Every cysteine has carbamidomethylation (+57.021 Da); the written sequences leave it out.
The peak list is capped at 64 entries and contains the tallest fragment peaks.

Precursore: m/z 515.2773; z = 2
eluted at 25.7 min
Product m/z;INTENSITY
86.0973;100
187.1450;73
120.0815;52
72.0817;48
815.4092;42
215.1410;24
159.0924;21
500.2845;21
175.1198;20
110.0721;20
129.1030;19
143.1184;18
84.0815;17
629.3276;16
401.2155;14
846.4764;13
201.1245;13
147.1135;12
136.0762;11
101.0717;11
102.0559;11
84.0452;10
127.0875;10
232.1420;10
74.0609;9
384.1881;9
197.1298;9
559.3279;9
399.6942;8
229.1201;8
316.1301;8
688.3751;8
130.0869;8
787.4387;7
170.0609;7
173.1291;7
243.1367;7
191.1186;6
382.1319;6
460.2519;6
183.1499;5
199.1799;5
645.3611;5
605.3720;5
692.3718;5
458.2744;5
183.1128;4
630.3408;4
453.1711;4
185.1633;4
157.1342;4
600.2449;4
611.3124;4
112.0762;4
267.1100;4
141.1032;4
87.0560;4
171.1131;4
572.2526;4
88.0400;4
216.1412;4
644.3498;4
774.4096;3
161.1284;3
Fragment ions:
72.0817 Imm-V
74.0609 a1
84.0452 Imm-E-H2O
86.0973 Imm-L/I
102.0559 Imm-E
159.0924 Imm-W
175.1198 y1
187.1450 a2
197.1298 b2-H2O
201.1245 int. EV-CO
215.1410 b2
229.1201 int. EV
316.1301 int. WE
384.1881 y3-NH3
399.6942 y6-NH3++
401.2155 b3
500.2845 y4
611.3124 b5-H2O
629.3276 b5
815.4092 y6
Sequence: TIWEVPER
Assignment confidence: near certain
Modifications: none | Calculated mass: 1028.5291 Da | Mass error: +10.6 ppm | Matched intensity: 57% | Source protein: Mitogen-activated protein kinase 14 (MAPK14, Q16539) | Location: 16-23 | Order taken from the database: T1-I2, P6-E7

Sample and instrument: Source species: Homo sapiens. Sample details: material: kidney biopsy, formalin-fixed paraffin-embedded; clinical group: focal segmental glomerulosclerosis (children). Proteins were subjected to digestion with trypsin. The instrument in this experiment was Q Exactive HF; ions were fragmented by HCD.